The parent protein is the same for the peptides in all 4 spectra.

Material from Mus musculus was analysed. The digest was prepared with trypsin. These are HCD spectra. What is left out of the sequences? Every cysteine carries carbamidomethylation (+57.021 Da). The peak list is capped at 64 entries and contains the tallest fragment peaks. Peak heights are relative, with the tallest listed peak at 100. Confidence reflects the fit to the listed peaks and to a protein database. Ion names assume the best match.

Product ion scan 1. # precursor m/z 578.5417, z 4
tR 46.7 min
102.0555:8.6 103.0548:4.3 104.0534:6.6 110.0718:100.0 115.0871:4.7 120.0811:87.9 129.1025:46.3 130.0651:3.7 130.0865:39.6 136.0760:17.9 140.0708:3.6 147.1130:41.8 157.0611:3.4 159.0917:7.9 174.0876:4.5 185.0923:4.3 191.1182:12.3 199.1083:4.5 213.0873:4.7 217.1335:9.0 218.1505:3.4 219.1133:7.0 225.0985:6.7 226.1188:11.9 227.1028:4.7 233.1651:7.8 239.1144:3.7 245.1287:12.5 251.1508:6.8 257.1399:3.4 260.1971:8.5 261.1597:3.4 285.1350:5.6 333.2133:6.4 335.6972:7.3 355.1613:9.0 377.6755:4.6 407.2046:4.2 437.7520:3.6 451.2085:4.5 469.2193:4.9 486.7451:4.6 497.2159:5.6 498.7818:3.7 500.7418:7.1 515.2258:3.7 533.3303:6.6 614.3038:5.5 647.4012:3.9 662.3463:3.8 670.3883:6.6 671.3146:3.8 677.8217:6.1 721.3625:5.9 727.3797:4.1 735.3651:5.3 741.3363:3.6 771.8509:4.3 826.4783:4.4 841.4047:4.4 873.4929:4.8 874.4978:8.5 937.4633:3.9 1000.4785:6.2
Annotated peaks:
147.1130	y1
333.2133	y3
533.3303	y5
670.3883	y6
335.6972	y6^2+
826.4783	y8
377.6755	b6^2+
451.2085	b7^2+
1000.4785	b8
500.7418	b8^2+
677.8217	b11^2+
771.8509	b13^2+
129.1025	y1-H2O
130.0865	y1-NH3
174.0876	a2
225.0985	internal SH
226.1188	internal PQ
239.1144	internal HT
355.1613	internal PQE
102.0555	E immonium
104.0534	M immonium
110.0718	H immonium
120.0811	F immonium
Putative IDs:
- NSHCVRFVPQEMGVHTVSVK | 0.99

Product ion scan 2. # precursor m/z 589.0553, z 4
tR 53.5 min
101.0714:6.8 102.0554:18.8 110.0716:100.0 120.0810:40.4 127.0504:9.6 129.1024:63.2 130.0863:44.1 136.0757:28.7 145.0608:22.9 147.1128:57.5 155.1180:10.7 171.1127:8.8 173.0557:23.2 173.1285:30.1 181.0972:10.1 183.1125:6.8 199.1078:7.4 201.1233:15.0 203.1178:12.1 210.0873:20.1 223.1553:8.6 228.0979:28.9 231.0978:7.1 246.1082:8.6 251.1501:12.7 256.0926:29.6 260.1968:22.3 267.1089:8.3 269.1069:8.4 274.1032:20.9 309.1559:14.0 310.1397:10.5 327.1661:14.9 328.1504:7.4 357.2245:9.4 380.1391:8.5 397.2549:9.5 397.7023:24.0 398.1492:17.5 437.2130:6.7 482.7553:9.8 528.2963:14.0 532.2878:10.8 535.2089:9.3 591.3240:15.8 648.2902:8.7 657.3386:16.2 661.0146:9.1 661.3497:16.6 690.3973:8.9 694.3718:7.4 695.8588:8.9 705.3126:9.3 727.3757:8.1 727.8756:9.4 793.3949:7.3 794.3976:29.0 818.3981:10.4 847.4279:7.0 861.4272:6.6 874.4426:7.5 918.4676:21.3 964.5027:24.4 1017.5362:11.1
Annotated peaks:
147.1128	y1
260.1968	y2
397.2549	y3
528.2963	y4
657.3386	y5
794.3976	y6
397.7023	y6^2+
964.5027	y8
482.7553	y8^2+
532.2878	y9^2+
695.8588	y12^2+
661.0146	y17^3+
173.0557	b2
274.1032	b3
129.1024	y1-H2O
130.0863	y1-NH3
256.0926	b3-H2O
874.4426	b8-H2O
145.0608	a2
246.1082	a3
171.1127	internal GL
173.1285	internal TV-CO
181.0972	internal PT-H2O
183.1125	internal TV-H2O
199.1078	internal PT
201.1233	internal TV
223.1553	internal LH-CO
231.0978	internal TE
251.1501	internal LH
267.1089	internal HE
269.1069	internal MH
310.1397	internal PTE-H2O
328.1504	internal PTE
357.2245	internal TVR
380.1391	internal HEM-H2O
398.1492	internal HEM
437.2130	internal GLHE
535.2089	internal HEMH
102.0554	E immonium
110.0716	H immonium
136.0757	Y immonium
661.3497	y17^3+ isotope
Putative IDs:
- DGTVTVRYAPTEVGLHEMHIK | 0.99

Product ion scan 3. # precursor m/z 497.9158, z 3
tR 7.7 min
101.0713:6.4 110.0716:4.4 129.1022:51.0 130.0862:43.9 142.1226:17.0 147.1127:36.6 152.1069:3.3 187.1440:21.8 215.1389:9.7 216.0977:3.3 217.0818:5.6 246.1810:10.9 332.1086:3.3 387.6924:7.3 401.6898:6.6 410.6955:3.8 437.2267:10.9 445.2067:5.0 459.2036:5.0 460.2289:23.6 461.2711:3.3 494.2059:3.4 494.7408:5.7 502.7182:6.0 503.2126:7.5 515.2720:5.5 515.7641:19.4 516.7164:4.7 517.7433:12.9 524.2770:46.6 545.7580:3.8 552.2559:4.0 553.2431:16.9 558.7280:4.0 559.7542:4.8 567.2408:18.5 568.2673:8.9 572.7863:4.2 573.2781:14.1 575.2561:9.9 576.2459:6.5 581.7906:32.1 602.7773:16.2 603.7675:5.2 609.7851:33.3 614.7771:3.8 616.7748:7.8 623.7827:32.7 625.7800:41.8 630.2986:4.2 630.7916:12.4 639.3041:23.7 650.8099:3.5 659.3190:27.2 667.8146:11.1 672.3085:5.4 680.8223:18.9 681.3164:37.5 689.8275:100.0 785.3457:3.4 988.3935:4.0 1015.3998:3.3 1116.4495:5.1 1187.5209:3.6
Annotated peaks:
147.1127	y1
246.1810	y2
461.2711	y4
524.2770	y8^2+
581.7906	y9^2+
639.3041	y10^2+
689.8275	y11^2+
215.1389	b2
559.7542	b9^2+
623.7827	b10^2+
129.1022	y1-H2O
130.0862	y1-NH3
515.2720	y8-H2O^2+
515.7641	y8-NH3^2+
572.7863	y9-H2O^2+
573.2781	y9-NH3^2+
630.2986	y10-H2O^2+
630.7916	y10-NH3^2+
680.8223	y11-H2O^2+
681.3164	y11-NH3^2+
614.7771	b10-H2O^2+
187.1440	a2
216.0977	internal SQ
217.0818	internal TD
332.1086	internal TDD
101.0713	Q immonium
Putative IDs:
- ITDDNRRCSQVK | 0.99

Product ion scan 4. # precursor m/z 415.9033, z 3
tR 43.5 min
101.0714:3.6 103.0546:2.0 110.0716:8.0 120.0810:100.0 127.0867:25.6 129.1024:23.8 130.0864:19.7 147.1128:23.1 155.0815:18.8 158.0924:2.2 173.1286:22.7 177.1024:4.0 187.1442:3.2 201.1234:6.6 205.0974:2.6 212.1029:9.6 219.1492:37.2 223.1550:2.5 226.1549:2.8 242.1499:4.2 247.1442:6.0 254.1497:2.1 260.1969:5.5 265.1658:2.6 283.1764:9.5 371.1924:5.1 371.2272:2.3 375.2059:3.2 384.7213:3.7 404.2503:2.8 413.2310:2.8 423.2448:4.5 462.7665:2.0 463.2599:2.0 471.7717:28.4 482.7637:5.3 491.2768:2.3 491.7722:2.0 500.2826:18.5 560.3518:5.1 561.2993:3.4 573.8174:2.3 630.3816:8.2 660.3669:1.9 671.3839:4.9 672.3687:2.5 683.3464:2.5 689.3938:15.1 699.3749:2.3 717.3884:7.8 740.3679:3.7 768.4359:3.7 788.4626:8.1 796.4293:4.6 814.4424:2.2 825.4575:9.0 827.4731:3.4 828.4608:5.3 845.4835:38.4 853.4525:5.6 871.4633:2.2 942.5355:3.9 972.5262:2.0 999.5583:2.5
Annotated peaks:
147.1128	y1
260.1969	y2
404.2503	y4
560.3518	y5
689.3938	y6
788.4626	y7
845.4835	y8
423.2448	y8^2+
942.5355	y9
471.7717	y9^2+
999.5583	y10
500.2826	y10^2+
573.8174	y11^2+
247.1442	b2
129.1024	y1-H2O
130.0864	y1-NH3
671.3839	y6-H2O
672.3687	y6-NH3
827.4731	y8-H2O
828.4608	y8-NH3
462.7665	y9-H2O^2+
463.2599	y9-NH3^2+
491.2768	y10-H2O^2+
491.7722	y10-NH3^2+
219.1492	a2
127.0867	internal GP-CO
155.0815	internal GP
177.1024	internal FG-CO
205.0974	internal FG
212.1029	internal GPG
254.1497	internal PGV
120.0810	F immonium
Putative IDs:
- VFGPGVERSGLK | 0.99

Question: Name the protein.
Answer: Filamin-B (Flnb, Q80X90).